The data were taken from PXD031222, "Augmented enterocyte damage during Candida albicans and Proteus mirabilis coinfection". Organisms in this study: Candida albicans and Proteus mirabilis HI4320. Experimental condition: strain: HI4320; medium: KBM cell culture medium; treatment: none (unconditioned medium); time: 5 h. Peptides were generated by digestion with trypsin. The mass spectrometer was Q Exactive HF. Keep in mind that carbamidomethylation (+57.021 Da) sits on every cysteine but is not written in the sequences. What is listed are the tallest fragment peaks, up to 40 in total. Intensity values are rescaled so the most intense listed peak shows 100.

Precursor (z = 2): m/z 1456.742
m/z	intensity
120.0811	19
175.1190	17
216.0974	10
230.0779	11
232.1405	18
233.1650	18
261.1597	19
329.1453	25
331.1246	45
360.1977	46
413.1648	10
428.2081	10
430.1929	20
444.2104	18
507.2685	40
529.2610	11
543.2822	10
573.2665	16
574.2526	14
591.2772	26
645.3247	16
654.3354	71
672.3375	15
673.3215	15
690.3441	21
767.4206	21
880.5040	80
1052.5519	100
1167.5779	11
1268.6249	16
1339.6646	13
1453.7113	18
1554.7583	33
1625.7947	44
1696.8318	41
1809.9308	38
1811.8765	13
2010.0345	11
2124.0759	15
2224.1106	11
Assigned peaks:
y(1) +R	175.1190
y(2) +G	232.1405
y(4) +GA	360.1977
y(5) +F	507.2685
y(6) +F	654.3354
y(7) +I	767.4206
y(8) +L	880.5040
y(10) +GD	1052.5519
y(11) +D	1167.5779
y(12) +T	1268.6249
y(13) +A	1339.6646
y(14) +N	1453.7113
y(15) +T	1554.7583
y(16) +A	1625.7947
y(17) +A	1696.8318
y(18) +L	1809.9308
y(20) +SI	2010.0345
y(21) +N	2124.0759
b(2) +FL	261.1597
b(5) +TND	591.2772
b(6) +V	690.3441
b(5)-H2O	573.2665
b(5)-NH3	574.2526
b(6)-H2O	672.3375
b(6)-NH3	673.3215
a(2)	233.1650
int. TN	216.0974
int. ND	230.0779
int. NDV	329.1453
int. TND	331.1246
int. TNDV	430.1929
int. LTND	444.2104
immonium F	120.0811
Ranking:
1. FLTNDVVNSILAATNATDGDLIFFGAGR [0.99]
PTMs: none; Theoretical neutral mass: 2911.4716 Da; Share of listed intensity explained: 92%; Backbone bonds with an ion: 21 of 27; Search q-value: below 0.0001; From protein: Aspartate--tRNA ligase (aspS, B4ETP3); Position in protein: 371-398; Species: Proteus mirabilis